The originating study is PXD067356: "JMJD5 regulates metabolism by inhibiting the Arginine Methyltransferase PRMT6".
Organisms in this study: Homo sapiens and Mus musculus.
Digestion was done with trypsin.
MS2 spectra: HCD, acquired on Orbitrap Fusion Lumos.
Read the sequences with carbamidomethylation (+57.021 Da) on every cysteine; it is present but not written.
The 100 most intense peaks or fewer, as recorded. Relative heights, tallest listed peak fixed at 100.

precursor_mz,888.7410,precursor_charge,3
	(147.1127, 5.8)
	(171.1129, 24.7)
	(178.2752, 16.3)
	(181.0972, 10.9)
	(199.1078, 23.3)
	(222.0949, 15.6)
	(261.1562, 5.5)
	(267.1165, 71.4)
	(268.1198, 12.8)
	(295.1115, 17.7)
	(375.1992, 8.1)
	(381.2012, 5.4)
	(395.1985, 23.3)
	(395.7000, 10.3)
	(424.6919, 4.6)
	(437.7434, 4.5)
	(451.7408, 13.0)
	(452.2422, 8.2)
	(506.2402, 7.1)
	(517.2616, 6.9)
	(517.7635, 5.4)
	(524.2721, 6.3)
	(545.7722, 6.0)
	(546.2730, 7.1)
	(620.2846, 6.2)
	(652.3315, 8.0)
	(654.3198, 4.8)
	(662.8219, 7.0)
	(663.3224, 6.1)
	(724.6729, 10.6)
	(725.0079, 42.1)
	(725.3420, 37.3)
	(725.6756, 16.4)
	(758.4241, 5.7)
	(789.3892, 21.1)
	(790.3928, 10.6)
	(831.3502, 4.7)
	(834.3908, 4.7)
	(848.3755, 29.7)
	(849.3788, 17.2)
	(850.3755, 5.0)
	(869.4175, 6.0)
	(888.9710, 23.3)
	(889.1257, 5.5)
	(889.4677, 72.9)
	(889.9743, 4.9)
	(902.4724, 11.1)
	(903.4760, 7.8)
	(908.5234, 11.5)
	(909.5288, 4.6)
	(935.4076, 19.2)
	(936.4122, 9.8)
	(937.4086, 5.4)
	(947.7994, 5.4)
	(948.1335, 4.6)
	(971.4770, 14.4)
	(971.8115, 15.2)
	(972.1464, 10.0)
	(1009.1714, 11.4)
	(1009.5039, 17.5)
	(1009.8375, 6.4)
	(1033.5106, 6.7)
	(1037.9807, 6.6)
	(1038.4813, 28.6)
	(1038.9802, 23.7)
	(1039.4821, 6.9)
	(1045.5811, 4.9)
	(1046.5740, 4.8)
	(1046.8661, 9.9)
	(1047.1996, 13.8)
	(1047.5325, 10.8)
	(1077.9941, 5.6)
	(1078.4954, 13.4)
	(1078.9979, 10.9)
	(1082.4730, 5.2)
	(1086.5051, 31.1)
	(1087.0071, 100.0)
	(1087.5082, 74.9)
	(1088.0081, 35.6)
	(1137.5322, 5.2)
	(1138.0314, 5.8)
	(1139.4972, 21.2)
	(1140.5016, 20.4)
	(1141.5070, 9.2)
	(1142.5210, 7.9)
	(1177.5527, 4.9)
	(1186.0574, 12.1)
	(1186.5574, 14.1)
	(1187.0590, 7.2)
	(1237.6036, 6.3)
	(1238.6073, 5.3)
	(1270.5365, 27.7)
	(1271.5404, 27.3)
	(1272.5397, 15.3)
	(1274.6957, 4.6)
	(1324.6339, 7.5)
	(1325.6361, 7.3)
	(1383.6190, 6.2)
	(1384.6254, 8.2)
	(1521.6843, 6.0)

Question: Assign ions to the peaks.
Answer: 147.1127: y1 +K | 261.1562: y2 +N | 375.1992: y3 +N | 506.2402: y4 +M | 620.2846: y5 +N | 848.3755: y7 +PM | 424.6919: y7²⁺ | 935.4076: y8 +S | 1082.4730: y9 +F | 1139.4972: y10 +G | 1270.5365: y11 +M | 1383.6190: y12 +I | 1037.9807: y18²⁺ | 1086.5051: y19²⁺ +P | 295.1115: b2 +MY | 831.3502: y7-NH3 | 1077.9941: y19-NH3²⁺ | 869.4175: b8-H2O | 267.1165: a2 | 524.2721: internal-PPSLE | 652.3315: internal-PPSLEQ | 268.1198: a2 13C | 849.3788: y7 13C | 850.3755: y7 13C2 | 936.4122: y8 13C | 937.4086: y8 13C2 | 1078.4954: y19-NH3²⁺ 13C | 1078.9979: y19-NH3²⁺ 13C2 | 1140.5016: y10 13C | 1141.5070: y10 13C2 | 1271.5404: y11 13C | 1272.5397: y11 13C2 | 1384.6254: y12 13C

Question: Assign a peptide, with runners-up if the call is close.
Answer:
#1 MYPTPPSLEQHIMGFSPMNMNNK (prob. 0.99)

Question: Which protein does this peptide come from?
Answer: Mediator of RNA polymerase II transcription subunit 13 (MED13, Q9UHV7, Homo sapiens), residues 833 to 855 (shared; other genes: 1).

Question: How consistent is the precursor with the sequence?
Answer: m/z calculated: 888.7408. Resulting error: +0.3 ppm.

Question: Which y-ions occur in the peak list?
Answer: y1, y2, y3, y4, y5, y7, y8, y9, y10, y11, y12, y18 and y19.

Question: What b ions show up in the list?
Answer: b2.